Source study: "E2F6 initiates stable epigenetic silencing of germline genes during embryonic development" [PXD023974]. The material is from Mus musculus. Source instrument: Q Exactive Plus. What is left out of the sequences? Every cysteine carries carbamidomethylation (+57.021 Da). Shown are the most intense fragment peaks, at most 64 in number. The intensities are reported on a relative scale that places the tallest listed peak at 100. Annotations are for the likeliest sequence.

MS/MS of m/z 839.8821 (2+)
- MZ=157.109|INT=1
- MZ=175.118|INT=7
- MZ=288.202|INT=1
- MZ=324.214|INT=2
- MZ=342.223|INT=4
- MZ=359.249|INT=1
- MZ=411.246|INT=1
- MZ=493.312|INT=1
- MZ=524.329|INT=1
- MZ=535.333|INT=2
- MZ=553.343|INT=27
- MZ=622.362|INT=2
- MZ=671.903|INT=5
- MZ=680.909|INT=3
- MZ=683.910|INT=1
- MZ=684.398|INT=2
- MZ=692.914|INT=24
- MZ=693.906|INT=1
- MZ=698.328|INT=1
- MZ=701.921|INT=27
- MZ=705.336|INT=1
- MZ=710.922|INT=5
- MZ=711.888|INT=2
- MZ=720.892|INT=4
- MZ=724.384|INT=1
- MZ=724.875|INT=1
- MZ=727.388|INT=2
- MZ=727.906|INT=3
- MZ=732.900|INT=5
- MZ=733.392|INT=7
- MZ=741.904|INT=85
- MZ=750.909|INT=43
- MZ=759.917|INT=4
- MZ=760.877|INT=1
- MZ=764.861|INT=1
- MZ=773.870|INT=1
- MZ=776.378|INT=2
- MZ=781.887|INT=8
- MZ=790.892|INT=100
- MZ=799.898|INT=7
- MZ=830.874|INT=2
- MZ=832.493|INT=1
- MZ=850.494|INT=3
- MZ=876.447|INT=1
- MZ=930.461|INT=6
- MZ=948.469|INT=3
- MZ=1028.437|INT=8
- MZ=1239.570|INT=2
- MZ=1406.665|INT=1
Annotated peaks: 157.109 y1-H2O; 175.118 y1; 288.202 y2; 324.214 b3-H2O; 342.223 b3; 411.246 b4-H3PO4; 524.329 b5-H3PO4; 553.343 y5; 622.362 y6-H3PO4; 698.328 y11-H3PO4(2+); 705.336 b6-H3PO4; 790.892 precursor-H3PO4(2+); 830.874 precursor-H2O(2+); 876.447 y7; 1028.437 b8-H3PO4; 1239.570 y10-H3PO4; 1406.665 b12-H3PO4
Rank 1: GKRS[+79.9663]LT[+79.9663]RS[+79.9663]PPAIR (prob. 99%)
Modifications: phosphorylation on S4, phosphorylation on T6 and phosphorylation on S8
Chemical formula: C61H114N23O26P3
Monoisotopic mass: 1677.7518 Da
Mass error: -1.3 ppm
Explained intensity: 38%
Cleavages seen: 5 of 12
Stretches of unproven order: G1-R3, S4-T6, R7-S8, P9-A11